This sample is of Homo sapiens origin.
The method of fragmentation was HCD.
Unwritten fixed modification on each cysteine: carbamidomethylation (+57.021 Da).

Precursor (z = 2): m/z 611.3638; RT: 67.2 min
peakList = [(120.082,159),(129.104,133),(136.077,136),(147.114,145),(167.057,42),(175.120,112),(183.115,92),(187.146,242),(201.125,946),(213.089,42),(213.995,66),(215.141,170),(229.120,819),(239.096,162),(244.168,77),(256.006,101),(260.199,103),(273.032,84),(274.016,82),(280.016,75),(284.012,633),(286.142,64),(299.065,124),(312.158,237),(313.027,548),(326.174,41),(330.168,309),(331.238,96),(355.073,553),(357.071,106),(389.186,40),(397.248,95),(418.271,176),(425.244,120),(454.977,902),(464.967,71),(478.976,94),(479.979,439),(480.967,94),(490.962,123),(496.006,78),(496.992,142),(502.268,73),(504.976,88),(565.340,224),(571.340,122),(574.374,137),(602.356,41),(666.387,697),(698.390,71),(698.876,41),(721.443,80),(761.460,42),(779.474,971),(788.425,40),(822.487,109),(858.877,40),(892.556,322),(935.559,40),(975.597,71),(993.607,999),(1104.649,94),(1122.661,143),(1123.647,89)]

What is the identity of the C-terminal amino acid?
K (lysine).

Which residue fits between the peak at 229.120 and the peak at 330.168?
Measured gap 101.048 versus residue mass 101.048: a match to threonine (T).

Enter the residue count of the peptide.
It contains 11 residues.

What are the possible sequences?
VETLLTFSALK
Assignment confidence: 99%

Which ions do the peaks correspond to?
993.607 = y9 | 779.474 = y7 | 201.125 = a2 | 229.120 = b2 | 666.387 = y6 | 892.556 = y8 | 330.168 = b3 | 187.146 = internal TL-CO | 312.158 = b3-H2O | 565.340 = y5 | 418.271 = y4 | 215.141 = internal TL | 120.082 = F immonium | 147.114 = y1 | 1122.661 = y10 | 129.104 = y1-H2O | 425.244 = b4-H2O | 260.199 = y2 | 331.238 = y3 | 1104.649 = y10-H2O | 975.597 = y9-H2O | 761.460 = y7-H2O | 602.356 = precursor-H2O 2+

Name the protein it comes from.
Disintegrin and metalloproteinase domain-containing protein 17 (ADAM17, P78536), residues 66 to 76.